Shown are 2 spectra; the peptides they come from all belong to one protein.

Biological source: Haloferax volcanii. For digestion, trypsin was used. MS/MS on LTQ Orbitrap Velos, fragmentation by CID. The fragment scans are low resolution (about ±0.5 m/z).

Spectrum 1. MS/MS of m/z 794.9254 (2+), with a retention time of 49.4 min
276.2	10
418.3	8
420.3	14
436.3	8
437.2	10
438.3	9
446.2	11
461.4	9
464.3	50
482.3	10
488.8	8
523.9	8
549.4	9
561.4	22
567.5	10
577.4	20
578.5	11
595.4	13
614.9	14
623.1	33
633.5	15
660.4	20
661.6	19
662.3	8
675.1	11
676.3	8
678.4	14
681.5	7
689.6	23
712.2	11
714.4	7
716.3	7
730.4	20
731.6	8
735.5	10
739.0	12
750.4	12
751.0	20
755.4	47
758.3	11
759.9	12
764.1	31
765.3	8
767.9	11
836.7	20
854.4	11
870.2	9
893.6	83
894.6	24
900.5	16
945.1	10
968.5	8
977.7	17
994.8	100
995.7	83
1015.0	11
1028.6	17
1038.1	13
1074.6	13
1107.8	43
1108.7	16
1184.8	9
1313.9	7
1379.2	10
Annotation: y2 (276.2); b5-H2O (464.3); b5 (482.3); y9-H2O²⁺ (488.8); y5 (561.4); a6 (567.5); b6-H2O (577.4); b6 (595.4); y11²⁺ (623.1); b7-H2O (678.4); y6 (689.6); y14²⁺ (730.4); b8-H2O (735.5); y7 (836.7); y8 (893.6); y8 M+1 (894.6); b9 (900.5); y9-NH3 (977.7); y9 (994.8); b10 (1028.6); y10 (1107.8); y10 M+1 (1108.7); b13 (1313.9)
Candidate sequences:
1) EGGTHLTGFKTALTR | 0.99

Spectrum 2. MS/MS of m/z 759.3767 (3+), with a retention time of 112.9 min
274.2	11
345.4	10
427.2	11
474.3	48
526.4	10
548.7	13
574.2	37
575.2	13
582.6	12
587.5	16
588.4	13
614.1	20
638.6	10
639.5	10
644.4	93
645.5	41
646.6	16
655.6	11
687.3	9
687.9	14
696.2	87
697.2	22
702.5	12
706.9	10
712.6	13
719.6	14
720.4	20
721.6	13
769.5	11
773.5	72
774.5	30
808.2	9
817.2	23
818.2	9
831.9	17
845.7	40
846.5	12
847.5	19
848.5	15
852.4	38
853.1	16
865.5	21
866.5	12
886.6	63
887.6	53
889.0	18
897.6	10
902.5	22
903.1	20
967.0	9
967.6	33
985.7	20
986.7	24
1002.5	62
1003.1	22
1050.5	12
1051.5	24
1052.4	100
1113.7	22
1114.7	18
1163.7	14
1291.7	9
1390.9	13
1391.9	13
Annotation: y2 (274.2); y3 (345.4); b4-H2O (427.2); y4 (474.3); b5 (574.2); b5 M+1 (575.2); b11²⁺ (582.6); y5 (587.5); y11²⁺ (614.1); y6 (644.4); y6 M+1 (645.5); b13²⁺ (696.2); b6-NH3 (720.4); y7 (773.5); y7 M+1 (774.5); b15-H2O²⁺ (808.2); b15²⁺ (817.2); b16²⁺ (845.7); b8-H2O (847.5); y16²⁺ (852.4); b8 (865.5); b8 M+1 (866.5); y8 (886.6); y9-H2O (967.6); y9 (985.7); b10 (1050.5); b20²⁺ (1051.5); y10 (1113.7); y10 M+1 (1114.7); b11 (1163.7); b12 (1291.7)
Candidate sequences:
1) SQDNEYGAGQIQVLEGLEAVR | 0.99

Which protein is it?
DNA gyrase subunit B (gyrB, D4GZ01).

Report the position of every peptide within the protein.
SQDNEYGAGQIQVLEGLEAVR (2-22), EGGTHLTGFKTALTR (281-295).

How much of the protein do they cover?
Residue count: 36 covered of 639 total (6%).